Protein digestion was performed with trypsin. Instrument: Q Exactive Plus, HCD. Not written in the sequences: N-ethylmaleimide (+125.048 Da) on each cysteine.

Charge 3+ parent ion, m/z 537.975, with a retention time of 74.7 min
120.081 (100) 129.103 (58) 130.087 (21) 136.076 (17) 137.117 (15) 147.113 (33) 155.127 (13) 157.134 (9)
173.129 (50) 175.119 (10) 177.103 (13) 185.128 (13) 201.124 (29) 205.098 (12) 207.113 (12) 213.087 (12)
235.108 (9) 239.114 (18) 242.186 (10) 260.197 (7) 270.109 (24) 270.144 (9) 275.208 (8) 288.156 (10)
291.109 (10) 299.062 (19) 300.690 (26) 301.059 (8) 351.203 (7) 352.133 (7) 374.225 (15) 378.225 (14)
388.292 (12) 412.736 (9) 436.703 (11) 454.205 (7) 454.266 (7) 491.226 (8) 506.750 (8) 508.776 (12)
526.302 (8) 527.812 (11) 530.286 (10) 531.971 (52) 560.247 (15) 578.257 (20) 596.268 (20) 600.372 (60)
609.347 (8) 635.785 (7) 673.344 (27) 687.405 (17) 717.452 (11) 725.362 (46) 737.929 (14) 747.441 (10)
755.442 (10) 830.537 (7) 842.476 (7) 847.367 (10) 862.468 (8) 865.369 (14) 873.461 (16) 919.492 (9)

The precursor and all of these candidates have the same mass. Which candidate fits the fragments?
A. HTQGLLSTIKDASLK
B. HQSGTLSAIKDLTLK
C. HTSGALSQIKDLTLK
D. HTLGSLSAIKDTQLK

C, that is, HTSGALSQIKDLTLK.

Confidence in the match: high, 99%
Peak annotations:
  129.103 y1-H2O
  531.971 precursor-H2O 3+
  147.113 y1
  130.087 y1-NH3
  239.114 b2
  687.405 y13 2+
  737.929 y14 2+
  717.452 y6
  242.186 y2-H2O
  454.205 b5
  830.537 y7
  260.197 y2